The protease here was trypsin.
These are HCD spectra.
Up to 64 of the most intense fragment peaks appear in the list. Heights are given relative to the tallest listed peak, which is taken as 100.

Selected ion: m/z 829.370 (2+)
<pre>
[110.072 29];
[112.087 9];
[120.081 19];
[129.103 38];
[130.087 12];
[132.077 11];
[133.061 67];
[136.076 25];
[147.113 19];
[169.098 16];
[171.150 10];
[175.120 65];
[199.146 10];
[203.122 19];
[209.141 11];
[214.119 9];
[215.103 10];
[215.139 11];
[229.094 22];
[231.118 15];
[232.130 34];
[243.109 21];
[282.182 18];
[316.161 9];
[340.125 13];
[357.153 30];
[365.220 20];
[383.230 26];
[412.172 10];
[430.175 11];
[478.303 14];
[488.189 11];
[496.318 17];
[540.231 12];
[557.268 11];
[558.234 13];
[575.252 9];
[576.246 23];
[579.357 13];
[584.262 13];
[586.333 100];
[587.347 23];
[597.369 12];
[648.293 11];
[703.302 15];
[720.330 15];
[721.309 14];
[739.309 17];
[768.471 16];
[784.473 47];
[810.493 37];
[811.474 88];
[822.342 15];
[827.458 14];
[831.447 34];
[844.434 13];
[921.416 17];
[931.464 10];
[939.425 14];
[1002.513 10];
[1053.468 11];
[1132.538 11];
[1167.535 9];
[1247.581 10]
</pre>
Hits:
- MGGTTQYTVNNQMVN (prob. 90%)
Elemental formula: C67H108N20O25S2 | Share of listed intensity explained: 23% | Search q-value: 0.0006 | Observed mass: 1656.725 Da | Termini: one end was not made by the enzyme
Peak identities: y1+ (133.061), y2+ (232.130), NNQ internal (357.153), imm(Y) (136.076), b6+ (576.246), b7+ (739.309), b9-H2O+ (921.416), b8-H2O+ (822.342), b9+ (939.425), b6-H2O+ (558.234), b10+ (1053.468), NNQM internal (488.189), b5-H2O+ (430.175), y2-NH3+ (215.103), y2-H2O+ (214.119)